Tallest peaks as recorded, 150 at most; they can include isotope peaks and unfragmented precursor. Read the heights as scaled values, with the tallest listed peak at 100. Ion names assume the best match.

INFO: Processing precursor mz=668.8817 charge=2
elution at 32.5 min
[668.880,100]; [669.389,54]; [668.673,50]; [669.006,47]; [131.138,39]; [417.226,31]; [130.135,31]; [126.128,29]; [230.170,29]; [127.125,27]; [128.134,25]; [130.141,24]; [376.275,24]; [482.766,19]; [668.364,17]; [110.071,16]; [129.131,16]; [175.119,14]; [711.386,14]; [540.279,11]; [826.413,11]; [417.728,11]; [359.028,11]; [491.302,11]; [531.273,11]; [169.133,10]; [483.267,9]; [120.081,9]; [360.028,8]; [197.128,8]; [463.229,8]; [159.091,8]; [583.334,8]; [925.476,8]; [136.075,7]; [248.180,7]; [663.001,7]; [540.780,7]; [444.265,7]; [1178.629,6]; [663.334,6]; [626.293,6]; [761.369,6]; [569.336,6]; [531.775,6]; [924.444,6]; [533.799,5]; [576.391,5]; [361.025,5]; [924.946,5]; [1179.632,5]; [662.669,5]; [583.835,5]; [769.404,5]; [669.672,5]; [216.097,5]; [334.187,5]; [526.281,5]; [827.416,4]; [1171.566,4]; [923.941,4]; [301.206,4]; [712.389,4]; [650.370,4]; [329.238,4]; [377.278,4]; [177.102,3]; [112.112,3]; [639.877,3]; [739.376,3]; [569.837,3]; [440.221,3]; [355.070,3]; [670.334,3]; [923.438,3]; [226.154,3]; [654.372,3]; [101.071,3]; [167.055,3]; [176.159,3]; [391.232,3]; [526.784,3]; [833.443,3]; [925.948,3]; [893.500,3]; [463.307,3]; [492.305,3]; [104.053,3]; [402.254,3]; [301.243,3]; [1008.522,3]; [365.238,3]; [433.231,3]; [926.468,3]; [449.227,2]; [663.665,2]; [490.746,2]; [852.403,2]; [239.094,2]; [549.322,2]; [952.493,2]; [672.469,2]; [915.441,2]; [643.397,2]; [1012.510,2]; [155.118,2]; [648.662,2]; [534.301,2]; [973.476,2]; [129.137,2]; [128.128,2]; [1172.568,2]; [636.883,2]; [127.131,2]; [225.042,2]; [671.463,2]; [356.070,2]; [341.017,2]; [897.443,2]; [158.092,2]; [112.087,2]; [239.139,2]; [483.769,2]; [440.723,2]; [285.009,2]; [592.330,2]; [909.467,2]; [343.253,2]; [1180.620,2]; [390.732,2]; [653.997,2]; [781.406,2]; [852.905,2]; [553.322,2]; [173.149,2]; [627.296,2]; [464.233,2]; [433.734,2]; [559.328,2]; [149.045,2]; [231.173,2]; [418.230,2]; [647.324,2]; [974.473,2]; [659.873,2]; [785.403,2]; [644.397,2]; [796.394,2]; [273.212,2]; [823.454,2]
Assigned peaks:
m/z 376.275: y1
m/z 463.307: y2
m/z 576.391: y3
m/z 893.500: y6
m/z 1008.522: y7
m/z 329.238: b1
m/z 444.265: b2
m/z 761.369: b5
m/z 301.243: a1
m/z 659.873: p-H2O²⁺
m/z 668.880: p²⁺
m/z 104.053: imm M
m/z 230.170: intact tag
m/z 126.128: tag reporter
m/z 127.125: tag reporter
m/z 127.131: tag reporter
m/z 128.128: tag reporter
m/z 128.134: tag reporter
m/z 129.131: tag reporter
m/z 129.137: tag reporter
m/z 130.135: tag reporter
m/z 130.141: tag reporter
m/z 131.138: tag reporter
m/z 231.173: intact tag iso1
m/z 377.278: y1 iso1
Ranked matches:
  [TMT6plex]-VDAMDISK[TMT6plex]: high, 90%
PTMs: a TMT 6/10/11-plex tag on the N-terminus and a TMT 6/10/11-plex tag on K8
Formula: C52[13C]8H103N11[15N]2O18S
Calculated monoisotopic mass: 1335.7474 Da
Cleavages seen: 5 of 7
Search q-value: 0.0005
Neutral mass: 1335.749 Da
Residues the ladder does not order: A3-D5

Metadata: Taxon: Oceanidesulfovibrio marinus. The sample: run type: fraction series; strain: CS1; material: cells. enzyme=trypsin. The measurements used Q Exactive Plus as the mass spectrometer and HCD for fragmentation.